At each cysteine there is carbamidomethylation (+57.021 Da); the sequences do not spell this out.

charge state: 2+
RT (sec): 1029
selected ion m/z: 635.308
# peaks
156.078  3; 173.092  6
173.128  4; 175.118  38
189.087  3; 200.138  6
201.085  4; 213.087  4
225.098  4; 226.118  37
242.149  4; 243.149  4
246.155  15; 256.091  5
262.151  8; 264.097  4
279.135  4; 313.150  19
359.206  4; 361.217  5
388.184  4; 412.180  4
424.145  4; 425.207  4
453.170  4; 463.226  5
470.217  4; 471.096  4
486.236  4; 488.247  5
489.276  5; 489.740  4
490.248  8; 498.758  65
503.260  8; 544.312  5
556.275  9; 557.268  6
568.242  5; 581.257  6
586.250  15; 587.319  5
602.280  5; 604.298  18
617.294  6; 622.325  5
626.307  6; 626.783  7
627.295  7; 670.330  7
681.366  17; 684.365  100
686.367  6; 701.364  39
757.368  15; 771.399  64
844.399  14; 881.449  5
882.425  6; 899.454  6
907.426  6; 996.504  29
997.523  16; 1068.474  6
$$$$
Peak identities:
- 175.12: y1
- 262.15: y2
- 361.22: y3
- 587.32: y5
- 684.37: y6
- 771.40: y7
- 899.45: y8
- 996.50: y9
- 498.76: y9^2
- 556.28: y10^2
- 586.25: b6
- 881.45: y8-H2O
- 882.43: y8-NH3
- 490.25: y9-NH3^2
- 256.09: b3-H2O
- 568.24: b6-H2O
- 626.31: precursor-H2O^2
- 626.78: precursor-NH3^2
- 213.09: internal-DP
- 226.12: internal-PQ
- 313.15: internal-PQS
Suggested sequence: ASDPQSPPQ[Deamidated]VSR
Confidence: 0.99
Mods: deamidation on Q9 | Bonds covered: 9 of 11 | Protein match: Serine/threonine-protein kinase TAO1 (TAOK1, Q7L7X3) | Taxon: Homo sapiens | Observed mass: 1268.601 Da | Stretches of unproven order: A1-S2, P8-Q9

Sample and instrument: The biological material was derived from Homo sapiens. A COFRADIC protocol is applied to enrich ubiquitinated peptides from a native human Jurkat cell lysate and map endogenous ubiquitination sites without tagged ubiquitin or remnant antibodies. A single lysate was processed and its COFRADIC fractions were analysed separately by LC-MS/MS. Experimental condition: run type: fraction series; strain: Jurkat; material: cell lysate; extract: ubiquitinated peptides (COFRADIC enrichment); method: Q Exactive. Digested with trypsin. Fragmentation: HCD.